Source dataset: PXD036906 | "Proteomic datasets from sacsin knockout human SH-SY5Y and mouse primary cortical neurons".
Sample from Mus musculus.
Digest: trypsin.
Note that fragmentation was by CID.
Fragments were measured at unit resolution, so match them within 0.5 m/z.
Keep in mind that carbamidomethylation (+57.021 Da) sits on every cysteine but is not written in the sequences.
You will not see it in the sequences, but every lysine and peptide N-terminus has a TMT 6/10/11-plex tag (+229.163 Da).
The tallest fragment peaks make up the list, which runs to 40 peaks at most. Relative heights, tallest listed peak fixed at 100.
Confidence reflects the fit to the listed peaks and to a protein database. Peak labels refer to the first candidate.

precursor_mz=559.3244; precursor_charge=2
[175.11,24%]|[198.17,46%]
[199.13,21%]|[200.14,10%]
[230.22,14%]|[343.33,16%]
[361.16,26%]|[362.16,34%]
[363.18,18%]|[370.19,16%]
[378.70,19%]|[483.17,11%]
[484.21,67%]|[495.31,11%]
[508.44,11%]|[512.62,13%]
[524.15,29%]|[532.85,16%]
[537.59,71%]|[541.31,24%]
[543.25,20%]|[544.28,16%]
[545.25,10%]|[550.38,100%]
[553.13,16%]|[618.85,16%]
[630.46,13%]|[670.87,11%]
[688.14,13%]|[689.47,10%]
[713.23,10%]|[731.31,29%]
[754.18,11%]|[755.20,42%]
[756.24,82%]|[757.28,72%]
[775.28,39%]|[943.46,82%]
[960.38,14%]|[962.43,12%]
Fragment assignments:
- 175.11: y1
- 343.33: b1
- 370.19: y3-NH3
- 543.25: b3
- 550.38: p-H2O++
- 630.46: b4
- 688.14: y6
- 713.23: b5-H2O
- 731.31: b5
- 775.28: y7
- 943.46: b7
Peptide call: LSISTPDR
How sure: 0.99
Also possible: none found
Elemental formula: C45[13C]4H85N12[15N]O16 | Precursor error: +0.1 ppm | Cleavages seen: 6 of 7 | From protein: DIS3-like exonuclease 2 (Dis3l2, Q8CI75) | Residues: 191-198 | Precursor neutral mass: 1116.634 Da | Order taken from the database: P6-D7